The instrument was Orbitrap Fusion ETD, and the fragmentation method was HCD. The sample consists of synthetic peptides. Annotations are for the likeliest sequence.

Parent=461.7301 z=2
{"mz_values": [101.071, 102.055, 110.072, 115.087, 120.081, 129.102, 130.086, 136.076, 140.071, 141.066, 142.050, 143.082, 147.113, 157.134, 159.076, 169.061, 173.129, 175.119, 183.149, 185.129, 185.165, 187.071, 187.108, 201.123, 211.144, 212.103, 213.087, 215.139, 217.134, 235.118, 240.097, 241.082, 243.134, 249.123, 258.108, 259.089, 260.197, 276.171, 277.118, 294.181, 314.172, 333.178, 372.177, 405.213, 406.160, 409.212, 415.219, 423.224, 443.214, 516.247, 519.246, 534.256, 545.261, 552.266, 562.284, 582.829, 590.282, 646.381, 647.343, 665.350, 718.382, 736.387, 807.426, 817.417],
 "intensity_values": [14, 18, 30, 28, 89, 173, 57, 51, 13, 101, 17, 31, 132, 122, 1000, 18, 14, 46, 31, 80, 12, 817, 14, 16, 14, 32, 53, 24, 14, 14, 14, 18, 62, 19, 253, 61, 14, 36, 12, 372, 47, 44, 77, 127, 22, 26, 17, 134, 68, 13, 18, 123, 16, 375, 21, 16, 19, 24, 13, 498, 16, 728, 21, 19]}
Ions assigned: {"imm. E": 102.055, "int AA-CO": 115.087, "imm. F": 120.081, "y1-H2O": 129.102, "y1-NH3": 130.086, "int AA": 143.082, "y1": 147.113, "int AL-CO": 157.134, "a2": 159.076, "b2-H2O": 169.061, "int AL": 185.129, "b2": 187.071, "int LE-CO": 215.139, "b3-H2O": 240.097, "int EE-H2O": 241.082, "int LE": 243.134, "int EF-CO": 249.123, "b3": 258.108, "int EE": 259.089, "y2-H2O": 276.171, "int EF": 277.118, "y2": 294.181, "int ALE": 314.172, "y5 2+": 333.178, "int LEE": 372.177, "y3-H2O": 405.213, "int EEF": 406.160, "y3": 423.224, "int ALEE": 443.214, "int LEEF": 519.246, "y4-H2O": 534.256, "y4": 552.266, "y5-H2O": 647.343, "y5": 665.350, "y6-H2O": 718.382, "y6": 736.387, "y7": 807.426}
Ranking:
* DAALEEFK, 99%
Mods: none; Chemical formula: C41H63N9O15; Theoretical neutral mass: 921.4444 Da; Explained intensity: 90%; Cleavages seen: 7 of 7; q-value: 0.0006; Termini: one end was not made by the enzyme; Order not fixed by the main ion series: none